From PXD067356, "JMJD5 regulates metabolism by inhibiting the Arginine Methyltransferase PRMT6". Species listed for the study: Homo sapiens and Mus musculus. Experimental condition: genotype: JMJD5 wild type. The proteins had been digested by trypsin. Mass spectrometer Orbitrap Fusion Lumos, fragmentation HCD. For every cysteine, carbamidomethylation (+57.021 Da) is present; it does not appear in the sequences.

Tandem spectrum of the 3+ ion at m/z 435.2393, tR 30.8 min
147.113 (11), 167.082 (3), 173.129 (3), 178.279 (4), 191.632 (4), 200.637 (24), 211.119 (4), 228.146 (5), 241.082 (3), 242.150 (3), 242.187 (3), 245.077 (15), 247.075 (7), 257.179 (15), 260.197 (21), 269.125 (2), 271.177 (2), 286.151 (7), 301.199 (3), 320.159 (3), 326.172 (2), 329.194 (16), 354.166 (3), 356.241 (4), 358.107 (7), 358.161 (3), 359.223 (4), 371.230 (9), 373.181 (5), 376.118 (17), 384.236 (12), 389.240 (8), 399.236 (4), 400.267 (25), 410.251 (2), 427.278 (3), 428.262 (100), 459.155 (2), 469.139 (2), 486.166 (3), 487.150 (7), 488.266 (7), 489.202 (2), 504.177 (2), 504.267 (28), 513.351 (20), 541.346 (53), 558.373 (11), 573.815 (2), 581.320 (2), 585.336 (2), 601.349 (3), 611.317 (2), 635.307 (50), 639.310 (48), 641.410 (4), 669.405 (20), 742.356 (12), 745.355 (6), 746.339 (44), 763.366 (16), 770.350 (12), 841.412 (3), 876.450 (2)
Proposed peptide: ARTVLQMDELK
Match probability: 99%
Runners-up: nothing close
Formula: C55H98N16O18S
Precursor error: -0.4 ppm
Explained intensity: 71%
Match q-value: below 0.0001
Measured neutral mass: 1302.696 Da
Order not fixed by the main ion series: A1-R2
Peak identities: y1 = 147.11 | y2 = 260.20 | y3 = 389.24 | y4 = 504.27 | y5 = 635.31 | y6 = 763.37 | y7 = 876.45 | y8^2+ = 488.27 | b2 = 228.15 | b3 = 329.19 | b4 = 428.26 | b5 = 541.35 | b5^2+ = 271.18 | b6 = 669.41 | y2-H2O = 242.19 | y3-H2O = 371.23 | y6-H2O = 745.36 | y6-NH3 = 746.34 | y6-H2O^2+ = 373.18 | b2-NH3 = 211.12 | b4-H2O = 410.25 | a3 = 301.20 | a4 = 400.27 | a5 = 513.35 | a6 = 641.41 | internal LQ = 242.15 | internal DE = 245.08 | internal MD = 247.08 | internal MDE-H2O = 358.11 | internal DEL = 358.16 | internal MDE = 376.12 | internal MDEL = 489.20 | internal QMDE = 504.18